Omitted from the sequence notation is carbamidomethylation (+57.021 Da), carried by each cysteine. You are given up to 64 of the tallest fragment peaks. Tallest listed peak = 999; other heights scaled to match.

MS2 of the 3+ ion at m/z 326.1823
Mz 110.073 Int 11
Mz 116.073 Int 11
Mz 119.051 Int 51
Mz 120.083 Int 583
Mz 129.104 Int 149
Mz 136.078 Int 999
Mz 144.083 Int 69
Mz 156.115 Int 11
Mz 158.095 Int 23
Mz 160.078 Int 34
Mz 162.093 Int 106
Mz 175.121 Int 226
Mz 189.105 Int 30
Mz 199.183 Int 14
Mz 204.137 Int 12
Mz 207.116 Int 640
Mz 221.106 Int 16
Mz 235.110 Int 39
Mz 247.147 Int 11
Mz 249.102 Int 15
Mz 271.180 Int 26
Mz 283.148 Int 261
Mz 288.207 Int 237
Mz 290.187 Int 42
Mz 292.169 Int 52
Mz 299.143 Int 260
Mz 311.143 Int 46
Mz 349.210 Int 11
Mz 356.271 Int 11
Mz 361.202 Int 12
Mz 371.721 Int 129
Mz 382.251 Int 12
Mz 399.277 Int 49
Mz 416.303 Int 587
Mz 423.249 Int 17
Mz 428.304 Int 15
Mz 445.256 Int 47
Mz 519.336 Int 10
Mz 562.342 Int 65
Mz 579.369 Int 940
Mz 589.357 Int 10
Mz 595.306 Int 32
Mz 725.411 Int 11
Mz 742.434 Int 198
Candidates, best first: {"SFYYKLR": "99%"}
Modifications: none; Theoretical neutral mass: 975.5178 Da; Cleavages seen: 6 of 6; Source protein: Fatty acid synthase (FASN, P49327); Protein positions: 2422-2428; Measured neutral mass: 975.525 Da; Order taken from the database: none
Fragment matches: [(120.083, "imm. F"), (136.078, "imm. Y"), (158.095, "y1-NH3"), (175.121, "y1"), (207.116, "a2"), (235.110, "b2"), (271.180, "y2-NH3"), (283.148, "int. FY-CO"), (288.207, "y2"), (290.187, "y4++"), (292.169, "int. YK"), (311.143, "int. FY"), (371.721, "y5++"), (399.277, "y3-NH3"), (416.303, "y3"), (445.256, "y6++"), (562.342, "y4-NH3"), (579.369, "y4"), (725.411, "y5-NH3"), (742.434, "y5")]

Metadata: Organism: Homo sapiens. Protein cleavage by trypsin. The experiment used HCD for fragmentation.